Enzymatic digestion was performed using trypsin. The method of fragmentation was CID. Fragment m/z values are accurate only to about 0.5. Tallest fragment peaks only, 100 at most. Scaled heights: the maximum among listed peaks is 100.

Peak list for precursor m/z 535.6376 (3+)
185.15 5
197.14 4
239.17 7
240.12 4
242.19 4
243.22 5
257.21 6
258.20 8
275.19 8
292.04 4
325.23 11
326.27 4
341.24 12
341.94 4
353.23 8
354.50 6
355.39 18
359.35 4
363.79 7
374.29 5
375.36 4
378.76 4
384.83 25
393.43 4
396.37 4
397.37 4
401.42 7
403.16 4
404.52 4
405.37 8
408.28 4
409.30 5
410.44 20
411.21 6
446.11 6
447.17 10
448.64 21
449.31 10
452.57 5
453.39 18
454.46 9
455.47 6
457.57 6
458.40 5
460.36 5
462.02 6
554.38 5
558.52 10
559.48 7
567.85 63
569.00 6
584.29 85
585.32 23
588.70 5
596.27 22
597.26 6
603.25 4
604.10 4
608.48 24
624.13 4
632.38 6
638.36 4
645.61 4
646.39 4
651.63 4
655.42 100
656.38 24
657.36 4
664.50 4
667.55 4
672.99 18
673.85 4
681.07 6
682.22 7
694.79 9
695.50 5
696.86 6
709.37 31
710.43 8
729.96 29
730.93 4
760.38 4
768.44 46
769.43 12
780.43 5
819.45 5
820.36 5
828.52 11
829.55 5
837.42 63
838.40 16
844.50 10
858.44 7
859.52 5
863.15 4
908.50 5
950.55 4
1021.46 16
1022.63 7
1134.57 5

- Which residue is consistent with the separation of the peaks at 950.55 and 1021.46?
  Gap 70.91: alanine (A), residue mass 71.04.

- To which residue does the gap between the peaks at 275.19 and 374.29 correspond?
  Subtraction gives 99.10, which matches the residue mass of valine (V) (99.07).

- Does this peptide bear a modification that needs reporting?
  No modifications to list.

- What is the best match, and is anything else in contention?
  THIDELQLALPVQK (confidence 99%)

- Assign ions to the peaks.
  655.42 -> y6, 584.29 -> y5, 567.85 -> b10^2+, 837.42 -> b7, 768.44 -> y7, 709.37 -> b6, 729.96 -> b13^2+, 384.83 -> y7^2+, 656.38 -> y6 M+1, 585.32 -> y5 M+1, 596.27 -> b5, 448.64 -> y8^2+, 410.44 -> b7-H2O^2+, 355.39 -> b6^2+, 838.40 -> b7 M+1, 1021.46 -> b9, 769.43 -> y7 M+1, 258.20 -> y2-NH3, 275.19 -> y2, 710.43 -> b6 M+1, 1022.63 -> b9 M+1, 239.17 -> b2, 597.26 -> b5 M+1, 374.29 -> y3, 1134.57 -> b10, 819.45 -> b7-H2O, 950.55 -> b8, 638.36 -> y6-NH3

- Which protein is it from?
  AsmA-like C-terminal domain-containing protein (B9G79_08175, A0A1Z3N7U6, Bdellovibrio bacteriovorus), residues 469 to 482.

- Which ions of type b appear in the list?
  b2, b5, b6, b7, b8, b9, b10 and b13.

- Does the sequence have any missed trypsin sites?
  There are none.

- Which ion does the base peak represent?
  Identity of m/z 655.42: y6 - the last 6 residues (ALPVQK), charge 1+.